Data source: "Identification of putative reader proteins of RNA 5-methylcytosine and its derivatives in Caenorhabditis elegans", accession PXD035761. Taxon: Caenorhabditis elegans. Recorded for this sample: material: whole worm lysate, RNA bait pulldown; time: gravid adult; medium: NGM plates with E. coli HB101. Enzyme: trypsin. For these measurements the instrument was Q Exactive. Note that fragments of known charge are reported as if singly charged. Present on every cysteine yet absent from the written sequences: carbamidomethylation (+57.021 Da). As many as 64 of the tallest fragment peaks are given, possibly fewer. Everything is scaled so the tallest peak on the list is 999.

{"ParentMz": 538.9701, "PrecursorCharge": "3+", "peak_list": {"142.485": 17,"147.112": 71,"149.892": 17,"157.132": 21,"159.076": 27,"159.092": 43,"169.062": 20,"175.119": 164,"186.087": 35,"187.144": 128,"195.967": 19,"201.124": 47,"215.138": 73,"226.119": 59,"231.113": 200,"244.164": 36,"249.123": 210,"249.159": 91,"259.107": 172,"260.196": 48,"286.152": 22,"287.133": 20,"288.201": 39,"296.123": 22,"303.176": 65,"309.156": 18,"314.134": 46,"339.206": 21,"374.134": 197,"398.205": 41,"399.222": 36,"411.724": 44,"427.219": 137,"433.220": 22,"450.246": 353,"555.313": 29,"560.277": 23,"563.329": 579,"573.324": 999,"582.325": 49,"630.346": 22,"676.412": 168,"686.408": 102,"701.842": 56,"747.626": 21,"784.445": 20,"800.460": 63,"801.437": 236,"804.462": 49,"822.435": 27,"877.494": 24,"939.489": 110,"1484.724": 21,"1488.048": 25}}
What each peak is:
mz,ion
175.119,y1+
286.152,y2-NH3+
287.133,int(TGQ)
303.176,y2+
339.206,b3+
398.205,int(PQTA)
433.220,y3-NH3+
450.246,y3+
563.329,y4+
582.325,b6+
630.346,y12-NH3++
676.412,y5+
804.462,y6+
939.489,b10+
Best candidate: LPQTAAATGQILFQR
Probability correct: 99%
Modifications: none
Calculated mass: 1613.8889 Da
Error: -0.3 ppm
Share of listed intensity explained: 32%
Cleavages seen: 8 of 14
Protein match: Cyclin L homolog cyl-1 (cyl-1, G5EBX3)
Protein positions: 122-136
Taxon: Caenorhabditis elegans
Precursor neutral mass: 1613.888 Da
Order not shown by the fragments: L1-Q3, T4-A6, A7-G9